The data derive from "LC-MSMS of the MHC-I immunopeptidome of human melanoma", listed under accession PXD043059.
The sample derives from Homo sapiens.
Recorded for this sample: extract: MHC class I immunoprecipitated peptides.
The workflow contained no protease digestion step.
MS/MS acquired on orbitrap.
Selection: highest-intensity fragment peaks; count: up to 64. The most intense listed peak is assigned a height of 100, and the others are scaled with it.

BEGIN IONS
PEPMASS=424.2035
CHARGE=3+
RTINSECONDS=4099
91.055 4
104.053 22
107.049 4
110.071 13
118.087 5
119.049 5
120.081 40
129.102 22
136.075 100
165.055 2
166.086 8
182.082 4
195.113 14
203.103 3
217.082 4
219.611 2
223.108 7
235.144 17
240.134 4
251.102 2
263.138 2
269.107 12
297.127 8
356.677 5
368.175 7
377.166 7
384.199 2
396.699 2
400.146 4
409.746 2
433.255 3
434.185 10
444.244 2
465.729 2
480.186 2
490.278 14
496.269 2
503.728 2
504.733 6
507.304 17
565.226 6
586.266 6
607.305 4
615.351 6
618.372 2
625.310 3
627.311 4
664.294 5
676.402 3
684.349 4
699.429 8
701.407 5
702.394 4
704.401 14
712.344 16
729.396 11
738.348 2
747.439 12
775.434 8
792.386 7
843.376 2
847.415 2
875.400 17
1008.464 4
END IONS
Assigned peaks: 166.086 y1+ +F | 297.127 y2+ +M | 434.185 y3+ +H | 565.226 y4+ +M | 664.294 y5+ +V | 792.386 y6+ +K | 396.699 y6++ | 1008.464 y8+ +SE | 504.733 y8++ | 586.266 y9++ +Y | 263.138 b2+ +VY | 607.305 b5+ +SEK | 235.144 a2+ | 217.082 SE internal | 223.108 YS-CO internal | 251.102 YS internal | 269.107 MH internal | 368.175 VMH internal | 400.146 MHM internal | 444.244 SEKV internal | 496.269 KVMH internal | 104.053 immonium M | 110.071 immonium H | 120.081 immonium F | 136.075 immonium Y
ID: VYSEKVMHMF (confidence 0.99)
Modified residues: none
Formula: C58H87N13O15S2
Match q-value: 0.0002
Species: Homo sapiens
Observed mass: 1269.589 Da
Order taken from the database: S3-E4